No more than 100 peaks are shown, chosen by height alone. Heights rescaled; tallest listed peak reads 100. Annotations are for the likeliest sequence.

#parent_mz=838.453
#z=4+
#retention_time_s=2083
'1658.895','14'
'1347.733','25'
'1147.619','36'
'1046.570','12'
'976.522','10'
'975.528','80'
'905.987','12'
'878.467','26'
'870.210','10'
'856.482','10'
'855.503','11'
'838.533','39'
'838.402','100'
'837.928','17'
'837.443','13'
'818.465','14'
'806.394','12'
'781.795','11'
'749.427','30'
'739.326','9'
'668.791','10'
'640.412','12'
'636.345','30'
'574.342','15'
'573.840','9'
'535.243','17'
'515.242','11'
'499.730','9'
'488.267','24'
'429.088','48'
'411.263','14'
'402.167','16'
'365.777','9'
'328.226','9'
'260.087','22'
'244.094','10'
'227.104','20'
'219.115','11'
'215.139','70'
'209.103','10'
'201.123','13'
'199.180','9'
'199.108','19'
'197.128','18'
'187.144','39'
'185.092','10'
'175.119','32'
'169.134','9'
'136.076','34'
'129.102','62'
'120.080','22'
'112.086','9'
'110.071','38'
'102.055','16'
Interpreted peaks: 175.119 y1; 636.345 y6; 749.427 y7; 878.467 y8; 975.528 y9; 488.267 y9++; 260.087 b3; 402.167 b5; 515.242 b6; 244.094 int. GDA; 102.055 immonium E; 112.086 immonium R-NH3; 120.080 immonium F
Assignment: SGDAAIVTVRPQKPLSIEPSSEIPELGSFAVR, probable, 90%
Mods: none | Formula: C148H244N40O48 | Cleavages seen: 8 of 31 | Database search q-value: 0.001 | Observed mass: 3349.783 Da

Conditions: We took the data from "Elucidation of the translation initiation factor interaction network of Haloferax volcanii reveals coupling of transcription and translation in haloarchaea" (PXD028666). Sample: Haloferax volcanii. Conditions of this sample: material: cytoplasmic extract, nickel affinity eluate; extract: His6-tag co-affinity isolation, tryptic digest. Proteins were proteolysed with trypsin. MS/MS on LTQ Orbitrap Velos, fragmentation by HCD.